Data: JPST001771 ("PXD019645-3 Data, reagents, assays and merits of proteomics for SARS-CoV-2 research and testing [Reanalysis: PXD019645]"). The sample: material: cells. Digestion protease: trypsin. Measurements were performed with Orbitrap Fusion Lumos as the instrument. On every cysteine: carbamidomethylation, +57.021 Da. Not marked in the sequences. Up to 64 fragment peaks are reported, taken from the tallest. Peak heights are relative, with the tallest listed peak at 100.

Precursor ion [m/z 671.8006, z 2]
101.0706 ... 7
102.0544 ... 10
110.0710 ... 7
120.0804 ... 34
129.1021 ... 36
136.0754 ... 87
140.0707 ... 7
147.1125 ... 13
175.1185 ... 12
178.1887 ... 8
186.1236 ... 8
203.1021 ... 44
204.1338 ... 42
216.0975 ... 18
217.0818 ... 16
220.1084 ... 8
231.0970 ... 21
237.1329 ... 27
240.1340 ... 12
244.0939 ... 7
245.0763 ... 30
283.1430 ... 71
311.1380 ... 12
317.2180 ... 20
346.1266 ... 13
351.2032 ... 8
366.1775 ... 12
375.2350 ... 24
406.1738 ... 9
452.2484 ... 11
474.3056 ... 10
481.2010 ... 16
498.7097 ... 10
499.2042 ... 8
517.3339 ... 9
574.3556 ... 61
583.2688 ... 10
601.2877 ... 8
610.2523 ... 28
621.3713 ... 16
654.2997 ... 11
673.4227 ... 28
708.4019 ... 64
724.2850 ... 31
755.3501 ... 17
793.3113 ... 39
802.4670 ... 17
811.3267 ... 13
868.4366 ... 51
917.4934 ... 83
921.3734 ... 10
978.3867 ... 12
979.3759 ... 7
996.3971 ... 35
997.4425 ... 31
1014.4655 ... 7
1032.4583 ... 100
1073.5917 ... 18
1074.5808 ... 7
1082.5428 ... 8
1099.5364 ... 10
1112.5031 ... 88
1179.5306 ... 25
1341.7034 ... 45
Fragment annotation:
y1 +R 175.12
y3 +SL 375.24
y4 +V 474.31
y5 +F 621.37
y6 +S 708.40
y7 +C 868.44
y9 +DE 1112.50
b2 +TE 231.10
b3 +D 346.13
a2 203.10
immonium E 102.05
immonium F 120.08
Putative peptide: TEDECSFVSLR
Confidence: 99%
Mods: only the fixed ones | Precursor mass error: -0.3 ppm | Bond coverage: 8 of 10 | Observed mass: 1341.587 Da | Stretches of unproven order: T1-E2, S9-L10